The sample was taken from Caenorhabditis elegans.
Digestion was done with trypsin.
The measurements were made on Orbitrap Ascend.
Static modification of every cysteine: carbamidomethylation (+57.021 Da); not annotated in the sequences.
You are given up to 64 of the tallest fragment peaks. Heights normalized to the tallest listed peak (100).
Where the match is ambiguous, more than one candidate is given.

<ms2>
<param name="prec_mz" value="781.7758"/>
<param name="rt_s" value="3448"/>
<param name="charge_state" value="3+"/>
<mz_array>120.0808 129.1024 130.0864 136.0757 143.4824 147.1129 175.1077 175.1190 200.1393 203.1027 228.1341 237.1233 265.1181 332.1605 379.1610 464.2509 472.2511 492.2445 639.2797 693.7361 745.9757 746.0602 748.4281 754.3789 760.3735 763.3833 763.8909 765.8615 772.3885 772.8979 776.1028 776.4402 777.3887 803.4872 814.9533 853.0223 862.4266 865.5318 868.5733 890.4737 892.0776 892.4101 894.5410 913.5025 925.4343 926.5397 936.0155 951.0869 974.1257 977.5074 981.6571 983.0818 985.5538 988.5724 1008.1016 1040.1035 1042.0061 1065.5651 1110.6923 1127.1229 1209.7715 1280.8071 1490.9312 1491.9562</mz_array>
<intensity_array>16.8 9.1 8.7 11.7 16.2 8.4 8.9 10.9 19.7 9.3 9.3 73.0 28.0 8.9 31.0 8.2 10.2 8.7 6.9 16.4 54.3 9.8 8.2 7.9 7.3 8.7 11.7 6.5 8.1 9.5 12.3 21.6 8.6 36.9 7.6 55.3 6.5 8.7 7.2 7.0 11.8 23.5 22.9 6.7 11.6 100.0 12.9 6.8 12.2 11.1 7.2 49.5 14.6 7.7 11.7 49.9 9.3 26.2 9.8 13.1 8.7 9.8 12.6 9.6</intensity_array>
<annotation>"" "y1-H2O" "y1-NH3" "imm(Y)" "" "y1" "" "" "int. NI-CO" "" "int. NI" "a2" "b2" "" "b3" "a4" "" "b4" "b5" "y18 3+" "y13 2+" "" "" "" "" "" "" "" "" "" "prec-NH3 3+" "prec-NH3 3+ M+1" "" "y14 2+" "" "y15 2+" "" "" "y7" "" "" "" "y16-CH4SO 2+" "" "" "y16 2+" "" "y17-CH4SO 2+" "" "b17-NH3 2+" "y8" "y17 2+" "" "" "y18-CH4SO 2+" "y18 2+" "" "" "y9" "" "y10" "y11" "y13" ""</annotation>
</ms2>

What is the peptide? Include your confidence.
TYNIM[+15.9949]VDPIAVEIKNRPILK
Certainty: near certain
Lower-ranked matches: none